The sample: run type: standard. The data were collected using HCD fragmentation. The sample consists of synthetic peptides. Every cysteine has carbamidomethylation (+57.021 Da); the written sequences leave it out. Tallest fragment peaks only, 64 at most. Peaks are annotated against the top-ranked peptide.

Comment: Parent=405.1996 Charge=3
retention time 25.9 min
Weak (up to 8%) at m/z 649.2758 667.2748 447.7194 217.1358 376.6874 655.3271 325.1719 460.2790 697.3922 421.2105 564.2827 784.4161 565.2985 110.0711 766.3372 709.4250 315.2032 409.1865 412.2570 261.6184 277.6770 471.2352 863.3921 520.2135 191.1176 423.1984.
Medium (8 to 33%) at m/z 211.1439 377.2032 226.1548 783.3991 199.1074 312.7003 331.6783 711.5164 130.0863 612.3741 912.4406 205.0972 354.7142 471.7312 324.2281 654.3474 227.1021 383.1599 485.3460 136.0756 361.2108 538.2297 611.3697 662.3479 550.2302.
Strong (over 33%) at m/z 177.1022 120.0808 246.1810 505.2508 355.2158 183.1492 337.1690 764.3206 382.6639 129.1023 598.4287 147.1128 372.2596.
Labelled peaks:
110.07: immonium H
120.08: immonium F
129.10: y1-H2O
130.09: y1-NH3
147.11: y1
177.10: a2
205.10: b2
246.18: y2
337.17: y9^3
361.21: y3
423.20: internal-EGHV
447.72: y8-H2O^2
460.28: y4
505.25: y9^2
783.40: y7
912.44: y8
Potential peptides:
#1 GFPEEGHVDVK, confident, 99%
Mods: none; Molecular formula: C54H80N14O18; Calculated mass: 1212.5775 Da; Precursor error: -0.4 ppm; Share of listed intensity explained: 43%; Backbone bonds with an ion: 7 of 10; Residues whose order the peaks leave open: G1-F2, E5-H7